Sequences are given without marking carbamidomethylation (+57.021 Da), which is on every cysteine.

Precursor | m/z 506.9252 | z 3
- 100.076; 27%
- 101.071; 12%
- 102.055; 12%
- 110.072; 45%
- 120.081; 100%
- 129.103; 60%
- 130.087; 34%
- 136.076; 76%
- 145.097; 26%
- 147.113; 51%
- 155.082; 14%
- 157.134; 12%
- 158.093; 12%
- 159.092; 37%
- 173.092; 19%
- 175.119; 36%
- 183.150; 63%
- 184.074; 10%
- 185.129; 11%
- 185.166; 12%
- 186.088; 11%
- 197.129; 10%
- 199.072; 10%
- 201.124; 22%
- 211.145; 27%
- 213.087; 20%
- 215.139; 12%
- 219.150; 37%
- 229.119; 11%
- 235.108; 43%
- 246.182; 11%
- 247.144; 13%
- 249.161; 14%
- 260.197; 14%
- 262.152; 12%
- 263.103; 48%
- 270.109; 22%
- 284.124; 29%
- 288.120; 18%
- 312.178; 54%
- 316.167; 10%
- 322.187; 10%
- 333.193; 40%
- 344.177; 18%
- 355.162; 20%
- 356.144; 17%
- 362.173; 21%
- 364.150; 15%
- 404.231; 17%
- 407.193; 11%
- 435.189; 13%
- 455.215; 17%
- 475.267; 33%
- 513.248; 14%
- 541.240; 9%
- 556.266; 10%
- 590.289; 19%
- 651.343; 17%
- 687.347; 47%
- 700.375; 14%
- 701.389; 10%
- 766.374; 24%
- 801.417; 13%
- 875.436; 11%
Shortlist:
  ATDFVLANPDAAWK	secure, 99%
Calculated monoisotopic mass: 1517.7514 Da
Cleavages seen: 9 of 13
Source protein: 4-amino-5-hydroxymethyl-2-methylpyrimidine phosphate synthase (nmt-1, A7UXC1)
Position in protein: 227-240
Precursor neutral mass: 1517.754 Da
Order taken from the database: A1-T2, V5-N8
Peak annotations: y1+ at 147.113; y2+ at 333.193; y3+ at 404.231; y4+ at 475.267; y5+ at 590.289; y6+ at 687.347; y6++ at 344.177; b2+ at 173.092; b3+ at 288.120; b4+ at 435.189; y1-H2O+ at 129.103; y1-NH3+ at 130.087; y2-NH3+ at 316.167; b2-H2O+ at 155.082; b3-H2O+ at 270.109; b7-H2O+ at 700.375; a2+ at 145.097; a4+ at 407.193; internal PDA at 284.124; internal PDAA at 355.162; internal DFV at 362.173; internal TDF at 364.150; internal PDAAW at 541.240; imm F at 120.081; imm W at 159.092

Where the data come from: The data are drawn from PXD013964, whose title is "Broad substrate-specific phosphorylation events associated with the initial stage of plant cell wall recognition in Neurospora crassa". This sample is of Neurospora crassa origin. Experimental condition: strain: FGSC 2489; genotype: wild type; medium: Vogel's salts, pre-grown on 2% sucrose; treatment: D-galacturonic acid + L-rhamnose; dose: 1 mM each; time: 2 minute. Cleavage enzyme: trypsin. Spectrometer: Q Exactive.